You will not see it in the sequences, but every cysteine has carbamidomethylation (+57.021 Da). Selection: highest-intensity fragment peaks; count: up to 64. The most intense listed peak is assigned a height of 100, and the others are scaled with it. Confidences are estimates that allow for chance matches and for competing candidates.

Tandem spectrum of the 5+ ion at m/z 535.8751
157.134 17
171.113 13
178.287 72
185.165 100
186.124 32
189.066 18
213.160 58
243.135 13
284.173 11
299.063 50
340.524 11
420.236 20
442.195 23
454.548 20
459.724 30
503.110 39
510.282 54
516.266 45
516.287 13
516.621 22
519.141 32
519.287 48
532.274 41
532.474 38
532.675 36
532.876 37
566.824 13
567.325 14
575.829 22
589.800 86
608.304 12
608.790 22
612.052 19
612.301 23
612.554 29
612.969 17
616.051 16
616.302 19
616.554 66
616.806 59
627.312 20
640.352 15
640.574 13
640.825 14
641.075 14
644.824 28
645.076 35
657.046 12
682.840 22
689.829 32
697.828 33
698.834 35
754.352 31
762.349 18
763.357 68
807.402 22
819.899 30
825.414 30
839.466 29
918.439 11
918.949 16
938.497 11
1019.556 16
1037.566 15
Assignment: VLGKPQTDPTLEW(diox)FLSHCHIHK [low, 40%] / other [low, 60%]
Fragment annotation:
185.165: a2
589.800: y9 2+
763.357: y11 2+
213.160: b2
510.282: b10-H2O 2+
519.287: b10 2+
516.266: y8 2+
532.274: parent-H2O 5+
532.474: parent-NH3 5+
532.876: parent-NH3 5+ 13C2
532.675: parent-NH3 5+ 13C
698.834: y10 2+
186.124: int GK
689.829: y10-H2O 2+
754.352: y11-H2O 2+
459.724: y7 2+
819.899: y12 2+
839.466: b8
442.195: int PQTD
575.829: b11 2+
420.236: b8 2+
612.969: y14 3+
918.949: y14 2+
1019.556: b10-H2O
1037.566: b10
640.352: b12 2+
567.325: b11-H2O 2+ 13C
566.824: b11-H2O 2+
171.113: int LG
243.135: int LE
918.439: y7
284.173: y2

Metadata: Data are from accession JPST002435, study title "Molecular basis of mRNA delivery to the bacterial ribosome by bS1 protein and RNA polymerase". The biological material was derived from Escherichia coli. Recorded for this sample: fraction: peptide SEC fraction 8. The proteins were cleaved with trypsin. Acquired on Orbitrap Fusion Lumos with HCD.